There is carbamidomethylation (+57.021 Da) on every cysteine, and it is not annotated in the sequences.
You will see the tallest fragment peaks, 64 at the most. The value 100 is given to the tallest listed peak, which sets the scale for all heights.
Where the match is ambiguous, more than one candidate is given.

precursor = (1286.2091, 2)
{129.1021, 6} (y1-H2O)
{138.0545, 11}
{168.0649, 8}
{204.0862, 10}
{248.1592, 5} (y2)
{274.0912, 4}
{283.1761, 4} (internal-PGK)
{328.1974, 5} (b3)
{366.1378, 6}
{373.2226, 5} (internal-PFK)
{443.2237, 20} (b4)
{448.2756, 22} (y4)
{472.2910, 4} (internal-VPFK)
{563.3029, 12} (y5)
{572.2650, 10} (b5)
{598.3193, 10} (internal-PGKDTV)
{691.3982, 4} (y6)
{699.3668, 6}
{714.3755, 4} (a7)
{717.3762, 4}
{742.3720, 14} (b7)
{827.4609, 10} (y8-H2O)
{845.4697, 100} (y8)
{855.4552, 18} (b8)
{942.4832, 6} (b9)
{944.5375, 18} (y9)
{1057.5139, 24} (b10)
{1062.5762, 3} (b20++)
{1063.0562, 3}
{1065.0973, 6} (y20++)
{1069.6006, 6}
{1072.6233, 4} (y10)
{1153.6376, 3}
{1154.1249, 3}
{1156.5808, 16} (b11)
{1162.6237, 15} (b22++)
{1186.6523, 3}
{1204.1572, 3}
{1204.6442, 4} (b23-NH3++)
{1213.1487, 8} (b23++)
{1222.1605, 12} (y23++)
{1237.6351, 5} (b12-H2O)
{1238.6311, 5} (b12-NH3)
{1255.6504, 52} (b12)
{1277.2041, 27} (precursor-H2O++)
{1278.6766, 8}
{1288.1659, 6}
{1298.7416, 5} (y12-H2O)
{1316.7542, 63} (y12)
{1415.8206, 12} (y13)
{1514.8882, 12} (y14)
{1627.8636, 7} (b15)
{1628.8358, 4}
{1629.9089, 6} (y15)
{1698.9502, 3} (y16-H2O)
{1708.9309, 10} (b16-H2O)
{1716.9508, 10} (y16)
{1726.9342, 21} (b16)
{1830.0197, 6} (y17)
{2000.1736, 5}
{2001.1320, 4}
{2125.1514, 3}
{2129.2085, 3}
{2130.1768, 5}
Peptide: KAQDEGLLSDVVPFKVPGKDTVTK
How sure: very strong, 99%
Precursor mass error: +3.1 ppm
Explained intensity: 84%
Backbone bonds with an ion: 18 of 23
Protein match: Trifunctional enzyme subunit beta, mitochondrial (HADHB, P55084)
Species: Homo sapiens
Measured neutral mass: 2570.404 Da
Stretches of unproven order: A2-Q3, G6-L7, P13-F14, P17-G18, T21-V22

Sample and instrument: Species sampled: Homo sapiens. Conditions of this sample: material: ejaculated spermatozoa. Protein cleavage by trypsin. Frag. method: HCD.